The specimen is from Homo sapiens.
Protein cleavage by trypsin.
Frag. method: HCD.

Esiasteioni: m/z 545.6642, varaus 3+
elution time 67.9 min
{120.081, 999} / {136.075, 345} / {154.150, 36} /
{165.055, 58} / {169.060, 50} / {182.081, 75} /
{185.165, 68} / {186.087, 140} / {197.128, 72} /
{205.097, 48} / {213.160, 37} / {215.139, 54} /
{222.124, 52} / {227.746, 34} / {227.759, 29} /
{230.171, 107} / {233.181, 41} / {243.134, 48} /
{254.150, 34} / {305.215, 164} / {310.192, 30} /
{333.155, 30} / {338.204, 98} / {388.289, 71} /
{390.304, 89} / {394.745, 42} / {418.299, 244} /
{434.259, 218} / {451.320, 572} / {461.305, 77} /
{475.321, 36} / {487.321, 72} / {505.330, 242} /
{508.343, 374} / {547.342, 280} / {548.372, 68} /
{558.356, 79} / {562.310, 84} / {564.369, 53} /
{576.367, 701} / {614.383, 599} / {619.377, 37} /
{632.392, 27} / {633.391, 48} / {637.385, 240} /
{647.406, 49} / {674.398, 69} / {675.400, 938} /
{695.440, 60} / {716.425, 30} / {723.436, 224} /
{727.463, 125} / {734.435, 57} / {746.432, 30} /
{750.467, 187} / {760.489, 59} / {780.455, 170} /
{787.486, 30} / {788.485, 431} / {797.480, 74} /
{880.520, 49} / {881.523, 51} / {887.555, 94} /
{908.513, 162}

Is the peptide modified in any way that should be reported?
Yes, modified as follows: a TMTpro tag on the N-terminus and a TMTpro tag on K9.

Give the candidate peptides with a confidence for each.
(tmtpro)-LSAFGQIYK(tmtpro)
Probability correct: 0.99

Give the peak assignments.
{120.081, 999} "immonium F" / {136.075, 345} "immonium Y" / {154.150, 36} "none" /
{165.055, 58} "none" / {169.060, 50} "none" / {182.081, 75} "none" /
{185.165, 68} "none" / {186.087, 140} "GQ internal" / {197.128, 72} "none" /
{205.097, 48} "FG internal" / {213.160, 37} "none" / {215.139, 54} "none" /
{222.124, 52} "none" / {227.746, 34} "none" / {227.759, 29} "none" /
{230.171, 107} "none" / {233.181, 41} "none" / {243.134, 48} "none" /
{254.150, 34} "none" / {305.215, 164} "cleaved tag" / {310.192, 30} "none" /
{333.155, 30} "FGQ internal" / {338.204, 98} "none" / {388.289, 71} "none" /
{390.304, 89} "a1" / {394.745, 42} "none" / {418.299, 244} "b1" /
{434.259, 218} "none" / {451.320, 572} "y1" / {461.305, 77} "none" /
{475.321, 36} "none" / {487.321, 72} "b2-H2O" / {505.330, 242} "b2" /
{508.343, 374} "none" / {547.342, 280} "none" / {548.372, 68} "a3" /
{558.356, 79} "b3-H2O" / {562.310, 84} "none" / {564.369, 53} "none" /
{576.367, 701} "b3" / {614.383, 599} "y2" / {619.377, 37} "none" /
{632.392, 27} "none" / {633.391, 48} "none" / {637.385, 240} "none" /
{647.406, 49} "none" / {674.398, 69} "none" / {675.400, 938} "none" /
{695.440, 60} "a4" / {716.425, 30} "none" / {723.436, 224} "b4" /
{727.463, 125} "y3" / {734.435, 57} "none" / {746.432, 30} "none" /
{750.467, 187} "none" / {760.489, 59} "none" / {780.455, 170} "b5" /
{787.486, 30} "none" / {788.485, 431} "none" / {797.480, 74} "none" /
{880.520, 49} "a6" / {881.523, 51} "a6 iso1" / {887.555, 94} "none" /
{908.513, 162} "b6"
Likely also present: (tmtpro)-EIQIVLEGK(tmtpro) (3+), giving 508.343 y2 | 547.342 b2 | 637.385 y3 | 675.400 b3 | 750.467 y4 | 788.485 b4 | 887.555 b5